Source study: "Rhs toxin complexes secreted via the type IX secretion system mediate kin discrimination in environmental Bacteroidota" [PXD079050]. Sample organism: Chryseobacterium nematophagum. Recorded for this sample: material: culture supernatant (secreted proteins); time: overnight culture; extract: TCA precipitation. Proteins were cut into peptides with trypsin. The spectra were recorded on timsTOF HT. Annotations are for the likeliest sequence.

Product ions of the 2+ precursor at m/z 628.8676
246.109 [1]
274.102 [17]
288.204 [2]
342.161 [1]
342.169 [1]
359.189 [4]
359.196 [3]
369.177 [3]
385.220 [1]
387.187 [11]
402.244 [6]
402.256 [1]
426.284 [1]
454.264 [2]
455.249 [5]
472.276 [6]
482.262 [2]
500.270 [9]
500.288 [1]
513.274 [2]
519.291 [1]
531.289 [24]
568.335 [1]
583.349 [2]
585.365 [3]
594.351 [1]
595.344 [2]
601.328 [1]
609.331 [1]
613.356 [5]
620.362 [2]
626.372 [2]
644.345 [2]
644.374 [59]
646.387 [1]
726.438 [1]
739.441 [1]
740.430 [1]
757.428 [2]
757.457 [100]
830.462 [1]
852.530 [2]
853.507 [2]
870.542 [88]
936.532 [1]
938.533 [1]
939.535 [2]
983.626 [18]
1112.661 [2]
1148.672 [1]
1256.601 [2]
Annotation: {"288.204": "y2", "402.244": "y3", "531.289": "y4", "644.374": "y5", "757.457": "y6", "870.542": "y7", "983.626": "y8", "1112.661": "y9", "274.102": "b3", "387.187": "b4", "500.270": "b5", "613.356": "b6", "726.438": "b7", "385.220": "y3-NH3", "513.274": "y4-H2O", "739.441": "y6-H2O", "740.430": "y6-NH3", "852.530": "y7-H2O", "853.507": "y7-NH3", "369.177": "b4-H2O", "482.262": "b5-H2O", "595.344": "b6-H2O", "246.109": "a3", "472.276": "a5", "585.365": "a6"}
Peptide matches: {"SGEILLLENLR": "99%"}
Modified residues: none
Molecular formula: C55H97N15O18
Theoretical neutral mass: 1255.7136 Da
Mass error: +5.6 ppm
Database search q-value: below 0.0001
Protein: Phosphoglycerate kinase (pgk, A0A3M7LE31)
Taxon: Chryseobacterium nematophagum
Neutral mass: 1255.721 Da
Residues the ladder does not order: S1-G2, L10-R11